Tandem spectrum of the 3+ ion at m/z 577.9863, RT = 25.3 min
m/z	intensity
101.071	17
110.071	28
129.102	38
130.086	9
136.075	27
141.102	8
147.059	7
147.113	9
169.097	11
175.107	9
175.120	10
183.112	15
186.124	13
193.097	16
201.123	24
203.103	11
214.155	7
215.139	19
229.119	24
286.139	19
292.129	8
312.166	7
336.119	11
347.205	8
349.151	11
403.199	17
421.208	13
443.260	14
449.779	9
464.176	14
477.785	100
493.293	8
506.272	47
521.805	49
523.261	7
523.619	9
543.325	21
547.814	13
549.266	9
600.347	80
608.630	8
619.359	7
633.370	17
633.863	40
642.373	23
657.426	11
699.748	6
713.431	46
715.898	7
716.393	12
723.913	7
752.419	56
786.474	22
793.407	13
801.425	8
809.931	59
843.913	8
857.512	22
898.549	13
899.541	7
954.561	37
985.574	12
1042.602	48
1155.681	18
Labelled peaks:
175.120 → y1 +R
347.205 → y3 +TA
543.325 → y5 +PV
600.347 → y6 +G
713.431 → y7 +I
898.549 → y9 +GK
449.779 → y9(2+)
985.574 → y10 +S
493.293 → y10(2+)
1042.602 → y11 +G
521.805 → y11(2+)
1155.681 → y12 +L
642.373 → y13(2+) +Q
723.913 → y14(2+) +Y
752.419 → y15(2+) +G
809.931 → y16(2+) +D
229.119 → b2 +LD
286.139 → b3 +G
633.370 → y13-18(2+)
633.863 → y13-17(2+)
801.425 → y16-17(2+)
201.123 → a2
186.124 → internal-GK
292.129 → internal-YQ
336.119 → internal-DGY
349.151 → internal-GYQ
464.176 → internal-DGYQ
101.071 → immonium Q
136.075 → immonium Y
Leading candidate: LDGYQLGSGKIGPVTAR, probability 0.99
Chemical formula: C76H126N22O24 | Protein's organism: Akkermansia muciniphila
Likely interfering peptide: TTPAEALQVVK [z=2] - y1 147.113, b2 203.103, y6 657.426, y7 786.474, y8 857.512, y9 954.561

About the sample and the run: The analysed material came from Akkermansia muciniphila ATCC BAA-835. The sample: strain: MucT (ATCC BAA-835); material: cells; medium: basal medium; treatment: vehicle control; time: 12 h. Peptides were produced with trypsin as the protease. Instrument and fragmentation method: Orbitrap Exploris 480, HCD.